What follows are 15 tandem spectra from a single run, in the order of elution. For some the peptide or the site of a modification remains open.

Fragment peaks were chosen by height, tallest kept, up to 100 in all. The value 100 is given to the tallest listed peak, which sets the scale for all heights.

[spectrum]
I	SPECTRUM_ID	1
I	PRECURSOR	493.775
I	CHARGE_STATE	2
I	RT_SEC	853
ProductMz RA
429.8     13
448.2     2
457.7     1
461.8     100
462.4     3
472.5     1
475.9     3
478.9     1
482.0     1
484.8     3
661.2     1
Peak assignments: -
Peptide: no peptide assigned

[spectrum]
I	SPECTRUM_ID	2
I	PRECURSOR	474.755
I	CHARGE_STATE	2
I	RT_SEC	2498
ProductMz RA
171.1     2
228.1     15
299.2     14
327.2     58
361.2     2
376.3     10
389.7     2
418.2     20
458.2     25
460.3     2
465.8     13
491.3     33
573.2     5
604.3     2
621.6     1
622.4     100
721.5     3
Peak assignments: y3 at 622.4, b4 at 327.2, y2 at 491.3, b5 at 458.2, y6++ at 418.2, b3 at 228.1, a4 at 299.2, prec-H2O++ at 465.8, y1 at 376.3, b6 at 573.2, y4 at 721.5, y5++ at 389.7, y3-H2O at 604.3, b2 at 171.1
Peptide: (ac)-AGGVMDK(tmt) (confidence 99%)
Molecular formula: C37[13C]4H70N9[15N]O13S
Monoisotopic mass: 947.4949 Da
Explained intensity: 98%
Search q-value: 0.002

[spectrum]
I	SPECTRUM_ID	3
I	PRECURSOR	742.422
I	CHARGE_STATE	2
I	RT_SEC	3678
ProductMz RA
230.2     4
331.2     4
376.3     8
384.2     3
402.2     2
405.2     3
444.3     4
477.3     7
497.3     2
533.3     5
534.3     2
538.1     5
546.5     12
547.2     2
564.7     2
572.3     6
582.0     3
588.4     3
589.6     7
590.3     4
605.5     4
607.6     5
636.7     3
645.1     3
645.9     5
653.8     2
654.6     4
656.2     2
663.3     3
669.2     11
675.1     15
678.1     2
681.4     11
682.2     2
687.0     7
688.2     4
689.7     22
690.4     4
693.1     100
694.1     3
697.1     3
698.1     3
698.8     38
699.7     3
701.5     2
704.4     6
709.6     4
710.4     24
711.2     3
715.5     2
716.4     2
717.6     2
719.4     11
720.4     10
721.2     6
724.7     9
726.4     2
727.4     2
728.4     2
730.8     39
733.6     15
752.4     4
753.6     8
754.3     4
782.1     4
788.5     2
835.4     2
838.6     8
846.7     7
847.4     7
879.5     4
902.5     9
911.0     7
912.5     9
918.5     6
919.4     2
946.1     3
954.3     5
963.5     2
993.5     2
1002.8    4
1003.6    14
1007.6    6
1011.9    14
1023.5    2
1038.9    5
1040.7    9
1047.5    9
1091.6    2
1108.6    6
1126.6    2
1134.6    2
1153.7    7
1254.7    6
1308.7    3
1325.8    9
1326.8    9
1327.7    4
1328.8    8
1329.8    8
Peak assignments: prec-H2O++ at 733.6, y5 at 912.5, y6 at 1040.7, y1 at 376.3, y7 at 1153.7, y2 at 477.3, b3 at 572.3, b7 at 1108.6, b6 at 1007.6, y3 at 605.5, b2 at 444.3, y4 at 752.4, b1 at 331.2, b5 at 879.5, y3-NH3 at 588.4, b7-NH3 at 1091.6, b4-NH3 at 715.5
Peptide: (tmt)-TLQC(cam)FQTK(tmt) (confidence 90%)
Molecular formula: C60[13C]8H112N14[15N]2O18S
Monoisotopic mass: 1482.8270 Da
Explained intensity: 14%
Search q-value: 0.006

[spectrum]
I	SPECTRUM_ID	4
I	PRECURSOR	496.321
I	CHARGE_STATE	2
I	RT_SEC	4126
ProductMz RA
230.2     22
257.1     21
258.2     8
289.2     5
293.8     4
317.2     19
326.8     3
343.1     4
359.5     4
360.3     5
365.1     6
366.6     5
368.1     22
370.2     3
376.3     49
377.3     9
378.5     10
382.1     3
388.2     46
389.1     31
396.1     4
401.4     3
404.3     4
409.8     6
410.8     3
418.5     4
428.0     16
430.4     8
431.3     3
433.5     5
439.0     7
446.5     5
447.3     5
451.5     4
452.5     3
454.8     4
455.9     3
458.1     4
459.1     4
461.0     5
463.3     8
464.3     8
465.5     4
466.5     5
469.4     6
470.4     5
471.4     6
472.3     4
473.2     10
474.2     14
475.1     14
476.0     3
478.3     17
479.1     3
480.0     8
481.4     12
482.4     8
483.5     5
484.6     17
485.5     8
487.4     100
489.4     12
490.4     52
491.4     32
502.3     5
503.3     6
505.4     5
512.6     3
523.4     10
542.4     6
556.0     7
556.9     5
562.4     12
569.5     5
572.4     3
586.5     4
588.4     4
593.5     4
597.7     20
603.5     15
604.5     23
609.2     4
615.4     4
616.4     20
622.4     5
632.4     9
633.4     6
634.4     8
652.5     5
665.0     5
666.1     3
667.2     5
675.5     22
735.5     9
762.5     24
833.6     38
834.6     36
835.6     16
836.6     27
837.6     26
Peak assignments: -
Peptide: unassigned

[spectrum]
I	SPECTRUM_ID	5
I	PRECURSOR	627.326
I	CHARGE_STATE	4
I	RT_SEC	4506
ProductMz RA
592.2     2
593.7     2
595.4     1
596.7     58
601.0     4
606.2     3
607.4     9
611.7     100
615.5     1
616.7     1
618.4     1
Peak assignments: -
Peptide: none found

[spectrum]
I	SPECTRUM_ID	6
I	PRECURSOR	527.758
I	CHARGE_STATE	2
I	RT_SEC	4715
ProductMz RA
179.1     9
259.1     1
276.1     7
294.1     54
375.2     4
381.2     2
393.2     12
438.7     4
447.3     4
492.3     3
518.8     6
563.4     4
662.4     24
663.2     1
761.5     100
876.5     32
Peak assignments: -
Peptide: unassigned

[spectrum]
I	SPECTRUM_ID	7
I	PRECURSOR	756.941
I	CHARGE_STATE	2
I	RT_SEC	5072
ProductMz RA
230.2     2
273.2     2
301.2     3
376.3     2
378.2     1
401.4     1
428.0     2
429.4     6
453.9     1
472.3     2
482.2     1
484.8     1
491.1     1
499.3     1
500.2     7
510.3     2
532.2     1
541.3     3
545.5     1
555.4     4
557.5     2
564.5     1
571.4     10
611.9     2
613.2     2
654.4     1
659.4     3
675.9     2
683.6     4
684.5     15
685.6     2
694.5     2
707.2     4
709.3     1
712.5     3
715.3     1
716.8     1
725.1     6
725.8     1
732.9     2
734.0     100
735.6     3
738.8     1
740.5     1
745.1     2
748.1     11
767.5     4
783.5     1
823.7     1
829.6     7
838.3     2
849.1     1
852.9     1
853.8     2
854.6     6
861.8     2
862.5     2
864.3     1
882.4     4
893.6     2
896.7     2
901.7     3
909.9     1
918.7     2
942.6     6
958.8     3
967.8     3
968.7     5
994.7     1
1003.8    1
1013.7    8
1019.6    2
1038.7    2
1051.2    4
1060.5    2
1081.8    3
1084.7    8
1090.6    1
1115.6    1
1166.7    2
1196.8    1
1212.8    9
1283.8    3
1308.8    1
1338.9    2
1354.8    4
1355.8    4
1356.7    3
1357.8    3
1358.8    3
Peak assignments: -
Peptide: not identified

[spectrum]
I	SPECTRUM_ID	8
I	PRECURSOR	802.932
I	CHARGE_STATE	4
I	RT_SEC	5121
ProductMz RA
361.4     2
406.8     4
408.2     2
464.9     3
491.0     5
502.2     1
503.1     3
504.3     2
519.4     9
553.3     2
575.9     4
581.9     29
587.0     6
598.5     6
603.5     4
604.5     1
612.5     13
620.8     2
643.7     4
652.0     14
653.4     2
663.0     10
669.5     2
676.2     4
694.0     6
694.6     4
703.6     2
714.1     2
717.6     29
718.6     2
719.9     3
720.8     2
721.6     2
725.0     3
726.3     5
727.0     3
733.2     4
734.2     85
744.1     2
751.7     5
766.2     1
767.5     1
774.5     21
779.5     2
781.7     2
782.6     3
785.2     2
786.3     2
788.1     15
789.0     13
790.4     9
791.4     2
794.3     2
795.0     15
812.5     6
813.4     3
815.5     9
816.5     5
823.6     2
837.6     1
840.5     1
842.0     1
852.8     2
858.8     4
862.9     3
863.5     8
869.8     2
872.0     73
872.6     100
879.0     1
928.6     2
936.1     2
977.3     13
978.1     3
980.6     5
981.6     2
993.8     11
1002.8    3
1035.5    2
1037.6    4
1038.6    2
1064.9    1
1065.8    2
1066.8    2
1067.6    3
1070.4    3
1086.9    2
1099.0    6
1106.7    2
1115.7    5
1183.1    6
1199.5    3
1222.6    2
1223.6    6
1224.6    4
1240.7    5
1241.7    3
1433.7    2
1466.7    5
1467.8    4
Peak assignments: -
Peptide: none found

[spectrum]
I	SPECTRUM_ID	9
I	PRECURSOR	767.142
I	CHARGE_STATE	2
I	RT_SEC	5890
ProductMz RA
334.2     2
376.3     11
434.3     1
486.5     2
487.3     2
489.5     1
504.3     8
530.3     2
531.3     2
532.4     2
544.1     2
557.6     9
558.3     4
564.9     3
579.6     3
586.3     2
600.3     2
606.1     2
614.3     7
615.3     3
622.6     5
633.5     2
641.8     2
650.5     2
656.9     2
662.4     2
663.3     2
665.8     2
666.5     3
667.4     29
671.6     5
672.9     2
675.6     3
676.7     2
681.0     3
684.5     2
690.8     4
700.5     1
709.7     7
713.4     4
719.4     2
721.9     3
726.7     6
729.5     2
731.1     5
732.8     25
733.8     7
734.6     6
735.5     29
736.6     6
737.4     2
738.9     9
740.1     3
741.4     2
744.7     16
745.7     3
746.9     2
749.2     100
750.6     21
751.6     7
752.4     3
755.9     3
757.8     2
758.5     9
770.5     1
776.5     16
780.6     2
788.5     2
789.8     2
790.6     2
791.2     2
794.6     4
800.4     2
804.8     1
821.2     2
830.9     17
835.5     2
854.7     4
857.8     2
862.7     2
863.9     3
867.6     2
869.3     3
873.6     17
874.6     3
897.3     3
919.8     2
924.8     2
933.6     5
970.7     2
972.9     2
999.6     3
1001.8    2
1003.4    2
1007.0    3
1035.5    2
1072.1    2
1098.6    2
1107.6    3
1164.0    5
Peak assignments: -
Peptide: none found

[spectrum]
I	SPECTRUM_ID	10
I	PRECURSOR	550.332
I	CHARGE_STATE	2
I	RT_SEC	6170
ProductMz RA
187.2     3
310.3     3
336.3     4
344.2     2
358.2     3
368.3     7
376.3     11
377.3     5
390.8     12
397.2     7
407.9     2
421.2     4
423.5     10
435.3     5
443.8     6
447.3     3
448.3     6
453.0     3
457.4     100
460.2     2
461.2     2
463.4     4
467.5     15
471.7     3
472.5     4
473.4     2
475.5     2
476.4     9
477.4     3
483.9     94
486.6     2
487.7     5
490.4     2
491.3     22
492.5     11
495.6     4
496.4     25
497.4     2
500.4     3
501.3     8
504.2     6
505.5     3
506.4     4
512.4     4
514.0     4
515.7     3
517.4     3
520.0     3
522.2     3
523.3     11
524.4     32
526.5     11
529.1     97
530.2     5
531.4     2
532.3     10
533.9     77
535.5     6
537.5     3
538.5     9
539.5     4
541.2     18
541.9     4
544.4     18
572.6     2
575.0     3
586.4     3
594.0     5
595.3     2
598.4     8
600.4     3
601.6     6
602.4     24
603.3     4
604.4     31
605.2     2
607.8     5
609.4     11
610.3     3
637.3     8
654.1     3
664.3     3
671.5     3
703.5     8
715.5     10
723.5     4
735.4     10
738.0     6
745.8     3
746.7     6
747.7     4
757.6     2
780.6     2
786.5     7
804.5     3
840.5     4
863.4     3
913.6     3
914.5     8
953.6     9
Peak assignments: -
Peptide: unidentified

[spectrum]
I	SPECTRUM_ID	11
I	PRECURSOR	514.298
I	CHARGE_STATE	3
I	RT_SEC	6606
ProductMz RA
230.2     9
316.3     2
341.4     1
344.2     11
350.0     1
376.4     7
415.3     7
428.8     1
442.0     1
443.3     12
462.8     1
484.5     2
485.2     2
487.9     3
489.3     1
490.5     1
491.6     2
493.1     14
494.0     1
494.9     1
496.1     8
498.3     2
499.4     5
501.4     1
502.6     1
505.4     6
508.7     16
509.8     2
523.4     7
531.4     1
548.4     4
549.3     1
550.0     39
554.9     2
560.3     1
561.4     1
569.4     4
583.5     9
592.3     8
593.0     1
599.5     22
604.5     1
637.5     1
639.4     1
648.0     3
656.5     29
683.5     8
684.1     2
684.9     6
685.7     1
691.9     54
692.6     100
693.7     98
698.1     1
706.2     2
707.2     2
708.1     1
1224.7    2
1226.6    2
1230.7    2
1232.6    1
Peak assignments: -
Peptide: unidentified

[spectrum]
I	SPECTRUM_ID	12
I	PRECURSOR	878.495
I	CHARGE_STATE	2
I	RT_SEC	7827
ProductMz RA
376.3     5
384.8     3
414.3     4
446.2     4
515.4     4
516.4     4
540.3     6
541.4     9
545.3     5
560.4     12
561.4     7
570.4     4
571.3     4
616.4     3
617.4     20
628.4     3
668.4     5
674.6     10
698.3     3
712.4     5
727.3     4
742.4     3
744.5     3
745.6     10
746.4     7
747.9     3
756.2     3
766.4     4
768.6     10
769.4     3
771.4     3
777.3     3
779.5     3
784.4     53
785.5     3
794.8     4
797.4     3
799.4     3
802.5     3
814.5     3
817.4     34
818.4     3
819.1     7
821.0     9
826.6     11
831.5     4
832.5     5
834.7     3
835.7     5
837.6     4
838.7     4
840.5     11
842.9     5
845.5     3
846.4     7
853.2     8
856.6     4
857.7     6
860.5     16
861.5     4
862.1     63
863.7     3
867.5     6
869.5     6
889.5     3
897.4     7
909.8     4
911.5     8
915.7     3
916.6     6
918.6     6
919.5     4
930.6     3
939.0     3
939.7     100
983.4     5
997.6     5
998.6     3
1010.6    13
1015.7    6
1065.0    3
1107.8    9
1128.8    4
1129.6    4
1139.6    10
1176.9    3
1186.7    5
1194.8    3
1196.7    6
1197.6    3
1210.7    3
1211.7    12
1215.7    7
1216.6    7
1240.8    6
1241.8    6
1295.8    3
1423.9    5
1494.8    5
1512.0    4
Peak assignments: -
Peptide: unknown

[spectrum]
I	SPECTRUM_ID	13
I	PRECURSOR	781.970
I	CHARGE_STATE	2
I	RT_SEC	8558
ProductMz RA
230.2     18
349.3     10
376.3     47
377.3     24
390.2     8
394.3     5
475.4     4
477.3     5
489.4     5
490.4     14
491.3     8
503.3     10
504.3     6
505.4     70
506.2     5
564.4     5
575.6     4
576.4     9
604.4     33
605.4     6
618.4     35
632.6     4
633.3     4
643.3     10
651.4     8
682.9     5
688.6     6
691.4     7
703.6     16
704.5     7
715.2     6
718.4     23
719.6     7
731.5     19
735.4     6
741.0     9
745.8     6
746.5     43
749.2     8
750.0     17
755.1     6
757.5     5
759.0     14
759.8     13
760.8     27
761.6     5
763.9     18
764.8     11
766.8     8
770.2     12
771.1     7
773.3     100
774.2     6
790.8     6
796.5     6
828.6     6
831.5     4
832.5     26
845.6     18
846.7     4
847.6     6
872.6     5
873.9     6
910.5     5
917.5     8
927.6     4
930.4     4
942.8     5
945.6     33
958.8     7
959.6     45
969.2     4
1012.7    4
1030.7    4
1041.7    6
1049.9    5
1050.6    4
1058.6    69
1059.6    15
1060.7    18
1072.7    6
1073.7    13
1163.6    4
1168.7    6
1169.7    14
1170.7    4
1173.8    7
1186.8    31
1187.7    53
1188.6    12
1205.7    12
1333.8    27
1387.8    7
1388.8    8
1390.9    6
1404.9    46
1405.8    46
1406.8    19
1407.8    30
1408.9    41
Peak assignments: prec-H2O++ at 773.3, b2 at 505.4, y7 at 1058.6, b8 at 1187.7, y1 at 376.3, y4 at 718.4, b5 at 845.6, y7 13C at 1059.6, y2 at 490.4, b8-H2O at 1169.7, b7 at 1073.7, b8 13C at 1188.6, y8 at 1205.7, b5-NH3 at 828.6, y7-NH3 at 1041.7, a2 at 477.3, b2 13C at 506.2, b6-NH3 at 927.6, b5 13C at 846.7, y5 at 831.5, b3 at 633.3
Peptide: (tmt)-QFQVLVENK(tmt) (confidence 80%)

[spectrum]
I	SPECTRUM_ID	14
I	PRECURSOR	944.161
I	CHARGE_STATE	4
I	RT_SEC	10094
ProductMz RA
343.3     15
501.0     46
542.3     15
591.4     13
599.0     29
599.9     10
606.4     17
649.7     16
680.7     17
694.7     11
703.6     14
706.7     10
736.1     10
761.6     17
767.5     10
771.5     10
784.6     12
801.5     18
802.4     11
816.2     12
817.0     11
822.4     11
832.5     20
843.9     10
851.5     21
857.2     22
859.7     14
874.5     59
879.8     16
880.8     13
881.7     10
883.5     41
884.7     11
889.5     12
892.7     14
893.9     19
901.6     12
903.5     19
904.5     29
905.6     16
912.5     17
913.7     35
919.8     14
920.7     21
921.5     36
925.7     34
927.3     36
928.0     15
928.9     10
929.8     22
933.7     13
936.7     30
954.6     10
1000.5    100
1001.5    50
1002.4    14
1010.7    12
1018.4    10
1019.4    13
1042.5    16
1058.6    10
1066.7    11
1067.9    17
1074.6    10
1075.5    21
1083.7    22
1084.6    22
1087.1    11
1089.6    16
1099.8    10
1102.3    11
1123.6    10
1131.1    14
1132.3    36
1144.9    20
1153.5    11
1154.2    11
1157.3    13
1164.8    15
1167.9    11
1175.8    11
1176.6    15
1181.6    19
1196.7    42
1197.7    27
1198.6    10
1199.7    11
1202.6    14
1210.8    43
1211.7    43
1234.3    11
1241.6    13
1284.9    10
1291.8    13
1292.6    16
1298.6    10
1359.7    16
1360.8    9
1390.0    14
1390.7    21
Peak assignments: -
Peptide: no reliable match

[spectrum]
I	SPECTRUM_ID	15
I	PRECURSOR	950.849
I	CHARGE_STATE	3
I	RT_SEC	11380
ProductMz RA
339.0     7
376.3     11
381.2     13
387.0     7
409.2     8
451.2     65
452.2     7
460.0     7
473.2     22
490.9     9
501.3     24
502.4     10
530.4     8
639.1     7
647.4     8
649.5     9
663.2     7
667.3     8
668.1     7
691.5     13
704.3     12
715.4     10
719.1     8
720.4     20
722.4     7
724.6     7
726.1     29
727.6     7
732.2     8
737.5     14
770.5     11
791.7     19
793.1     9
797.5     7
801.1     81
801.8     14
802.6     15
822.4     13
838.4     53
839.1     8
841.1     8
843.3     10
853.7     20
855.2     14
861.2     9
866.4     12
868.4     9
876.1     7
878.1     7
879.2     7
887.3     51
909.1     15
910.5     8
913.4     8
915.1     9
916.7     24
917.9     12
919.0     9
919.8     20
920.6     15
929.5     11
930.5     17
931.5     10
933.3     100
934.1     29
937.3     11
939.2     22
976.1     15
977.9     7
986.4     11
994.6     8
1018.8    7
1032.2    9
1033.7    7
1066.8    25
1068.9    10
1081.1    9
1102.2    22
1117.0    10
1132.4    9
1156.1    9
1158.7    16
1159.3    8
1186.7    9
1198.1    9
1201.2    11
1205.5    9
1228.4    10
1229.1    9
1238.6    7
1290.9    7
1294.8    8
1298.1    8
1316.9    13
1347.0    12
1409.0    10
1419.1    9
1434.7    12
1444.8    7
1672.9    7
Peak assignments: -
Peptide: unidentified

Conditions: Sampled organism(s): Homo sapiens. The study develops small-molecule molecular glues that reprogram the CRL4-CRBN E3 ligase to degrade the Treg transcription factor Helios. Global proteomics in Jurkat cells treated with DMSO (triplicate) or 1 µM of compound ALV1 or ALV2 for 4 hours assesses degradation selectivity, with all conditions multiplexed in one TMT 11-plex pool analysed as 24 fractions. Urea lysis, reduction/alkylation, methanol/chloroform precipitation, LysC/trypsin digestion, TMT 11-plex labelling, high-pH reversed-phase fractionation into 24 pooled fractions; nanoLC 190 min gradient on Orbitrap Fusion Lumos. The enzyme used for digestion was trypsin. Spectra were acquired by CID fragmentation; the instrument was Orbitrap Fusion Lumos. Low-resolution MS/MS; allow 0.5 m/z on fragment masses.